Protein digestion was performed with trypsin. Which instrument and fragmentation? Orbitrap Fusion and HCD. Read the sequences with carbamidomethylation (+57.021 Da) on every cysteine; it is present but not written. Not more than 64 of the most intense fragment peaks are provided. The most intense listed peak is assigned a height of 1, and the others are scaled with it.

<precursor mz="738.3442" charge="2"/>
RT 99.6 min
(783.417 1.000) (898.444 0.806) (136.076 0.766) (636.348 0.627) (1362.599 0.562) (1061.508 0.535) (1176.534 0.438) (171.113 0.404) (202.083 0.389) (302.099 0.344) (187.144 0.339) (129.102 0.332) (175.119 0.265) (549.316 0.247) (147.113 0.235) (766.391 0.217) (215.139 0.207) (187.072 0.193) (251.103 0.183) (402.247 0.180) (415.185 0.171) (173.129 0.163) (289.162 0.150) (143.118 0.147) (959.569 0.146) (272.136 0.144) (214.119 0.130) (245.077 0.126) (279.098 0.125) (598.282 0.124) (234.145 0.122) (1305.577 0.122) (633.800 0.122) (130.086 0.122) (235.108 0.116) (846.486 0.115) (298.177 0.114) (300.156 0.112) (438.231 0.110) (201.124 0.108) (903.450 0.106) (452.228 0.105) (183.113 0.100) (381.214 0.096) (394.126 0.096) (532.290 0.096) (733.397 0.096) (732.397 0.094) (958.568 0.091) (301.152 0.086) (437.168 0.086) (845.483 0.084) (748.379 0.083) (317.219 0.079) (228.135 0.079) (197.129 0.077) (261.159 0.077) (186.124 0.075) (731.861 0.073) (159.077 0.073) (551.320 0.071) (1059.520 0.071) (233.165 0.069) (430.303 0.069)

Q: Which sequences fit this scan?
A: IGEDYDFSFLNR (very strong)

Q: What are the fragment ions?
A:
  136.076 imm Y
  143.118 a2+
  159.077 int. GE-CO
  171.113 b2+
  175.119 y1+
  187.072 int. GE
  228.135 int. LN
  233.165 int. FL-CO
  235.108 int. FS
  245.077 int. ED
  251.103 int. DY-CO
  261.159 int. FL
  272.136 y2-NH3+
  279.098 int. DY
  289.162 y2+
  300.156 b3+
  302.099 int. GED
  394.126 int. DYD
  402.247 y3+
  415.185 b4+
  532.290 y4-NH3+
  549.316 y4+
  636.348 y5+
  766.391 y6-NH3+
  783.417 y6+
  898.444 y7+
  1061.508 y8+
  1176.534 y9+
  1305.577 y10+
  1362.599 y11+

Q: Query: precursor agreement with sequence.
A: Error +0.7 ppm vs. calculated m/z 738.3437.

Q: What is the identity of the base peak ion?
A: m/z 783.417 is assigned as y6+, that is, the last 6 residues (FSFLNR), charge 1+.

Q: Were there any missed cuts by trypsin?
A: None.